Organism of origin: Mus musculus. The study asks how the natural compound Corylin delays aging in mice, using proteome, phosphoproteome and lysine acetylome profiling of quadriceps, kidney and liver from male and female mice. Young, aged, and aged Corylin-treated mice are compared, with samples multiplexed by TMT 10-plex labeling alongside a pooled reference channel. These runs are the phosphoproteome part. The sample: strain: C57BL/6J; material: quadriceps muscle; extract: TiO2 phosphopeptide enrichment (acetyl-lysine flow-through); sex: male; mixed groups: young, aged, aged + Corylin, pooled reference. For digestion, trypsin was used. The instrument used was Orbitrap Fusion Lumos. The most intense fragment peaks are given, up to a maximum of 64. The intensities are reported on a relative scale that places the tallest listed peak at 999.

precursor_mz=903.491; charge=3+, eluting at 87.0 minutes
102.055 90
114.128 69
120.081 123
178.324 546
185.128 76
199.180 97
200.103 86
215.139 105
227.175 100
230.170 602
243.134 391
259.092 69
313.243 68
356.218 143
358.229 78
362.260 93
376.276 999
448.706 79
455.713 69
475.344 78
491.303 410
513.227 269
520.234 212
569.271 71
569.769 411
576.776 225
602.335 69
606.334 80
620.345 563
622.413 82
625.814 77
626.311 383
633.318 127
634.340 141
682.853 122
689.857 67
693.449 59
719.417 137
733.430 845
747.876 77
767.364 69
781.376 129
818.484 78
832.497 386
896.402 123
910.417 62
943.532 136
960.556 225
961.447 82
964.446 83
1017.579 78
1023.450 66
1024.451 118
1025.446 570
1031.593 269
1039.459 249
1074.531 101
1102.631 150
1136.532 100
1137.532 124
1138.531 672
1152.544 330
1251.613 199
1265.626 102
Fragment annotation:
y1 +K[TMT6plex]	376.276
y2 +D	491.303
y3 +E	620.345
y4 +L	733.430
y5 +V	832.497
y6 +Q	960.556
y7 +A	1031.593
y8 +A	1102.631
b1 +[TMT6plex]-Q	358.229
b3 +FE	634.340
b4 +M[Oxidation]	781.376
b5 +D	896.402
b6 +E	1025.446
b7 +L	1138.531
b8 +I	1251.613
y3-H2O	602.335
y6-NH3	943.532
b6-CH4SO	961.447
b7-CH4SO	1074.531
internal-LA	185.128
internal-LI-CO	199.180
internal-AQ	200.103
internal-EL-CO	215.139
internal-LI	227.175
internal-EL	243.134
internal-ELI	356.218
E immonium	102.055
F immonium	120.081
whole tag	230.170
Leading candidate: [TMT6plex]-QFEM[Oxidation]DELILELAAQVLEDK[TMT6plex]
Conf.: moderate
Also possible: -
Neutral mass: 2707.451 Da